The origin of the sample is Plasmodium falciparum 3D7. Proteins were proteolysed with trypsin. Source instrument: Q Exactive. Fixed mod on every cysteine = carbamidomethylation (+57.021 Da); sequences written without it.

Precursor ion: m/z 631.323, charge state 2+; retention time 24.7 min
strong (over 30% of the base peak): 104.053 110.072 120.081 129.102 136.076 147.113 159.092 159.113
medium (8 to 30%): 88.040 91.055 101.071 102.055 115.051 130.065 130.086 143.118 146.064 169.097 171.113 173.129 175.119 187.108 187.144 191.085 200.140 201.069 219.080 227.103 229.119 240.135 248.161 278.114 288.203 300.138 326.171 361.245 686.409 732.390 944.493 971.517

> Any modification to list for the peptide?
No reportable modification.

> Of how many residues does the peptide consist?
Its length is 11 residues.

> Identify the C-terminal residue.
Lysine, symbol K.

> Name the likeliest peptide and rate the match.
{"MSVEEPEVLTK": 0.99}

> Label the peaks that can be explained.
129.102  y1-H2O
147.113  y1
104.053  imm(M)
130.086  y1-NH3
686.409  y6
219.080  b2
191.085  a2
102.055  imm(E)
300.138  b3-H2O
326.171  int(PEV)
201.069  b2-H2O
361.245  y3
944.493  y8
248.161  y2

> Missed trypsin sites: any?
Missed sites: 0.

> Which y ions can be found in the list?
y1, y2, y3, y6 and y8.

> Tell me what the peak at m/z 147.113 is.
m/z 147.113 = y1; the last residue (K), charge 1+.